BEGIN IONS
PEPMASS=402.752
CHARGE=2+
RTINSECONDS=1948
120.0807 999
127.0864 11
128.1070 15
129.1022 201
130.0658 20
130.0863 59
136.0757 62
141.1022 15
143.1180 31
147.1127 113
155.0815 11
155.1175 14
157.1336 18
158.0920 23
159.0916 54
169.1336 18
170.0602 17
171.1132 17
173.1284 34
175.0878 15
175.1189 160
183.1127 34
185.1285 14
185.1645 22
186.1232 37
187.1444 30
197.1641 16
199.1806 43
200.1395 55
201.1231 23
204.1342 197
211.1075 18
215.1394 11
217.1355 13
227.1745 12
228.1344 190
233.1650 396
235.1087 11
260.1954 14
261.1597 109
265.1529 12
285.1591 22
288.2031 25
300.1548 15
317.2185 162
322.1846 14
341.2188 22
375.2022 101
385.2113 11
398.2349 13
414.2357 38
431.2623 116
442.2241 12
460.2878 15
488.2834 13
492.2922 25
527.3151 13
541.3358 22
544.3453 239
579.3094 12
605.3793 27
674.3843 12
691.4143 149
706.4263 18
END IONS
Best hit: LFLNLGK 90%; LFINLGK 5%
PTMs: none | Formula: C39H65N9O9 | Theoretical neutral mass: 803.4905 Da | Cleavages seen: 6 of 6 | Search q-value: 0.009 | Precursor neutral mass: 803.489 Da
Annotated peaks (top candidate): 120.0807 is immonium F, 129.1022 is y1-H2O, 130.0863 is y1-NH3, 143.1180 is int LG-CO, 147.1127 is y1, 171.1132 is int LG, 186.1232 is y2-H2O, 200.1395 is int LN-CO, 204.1342 is y2, 228.1344 is int LN, 233.1650 is a2, 261.1597 is b2, 317.2185 is y3, 341.2188 is int LNL, 375.2022 is int FLN, 414.2357 is y4-NH3, 431.2623 is y4, 488.2834 is b4, 527.3151 is y5-NH3, 544.3453 is y5, 674.3843 is y6-NH3, 691.4143 is y6

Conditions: Cleavage enzyme: trypsin. Recorded with HCD fragmentation (instrument: Q Exactive HF).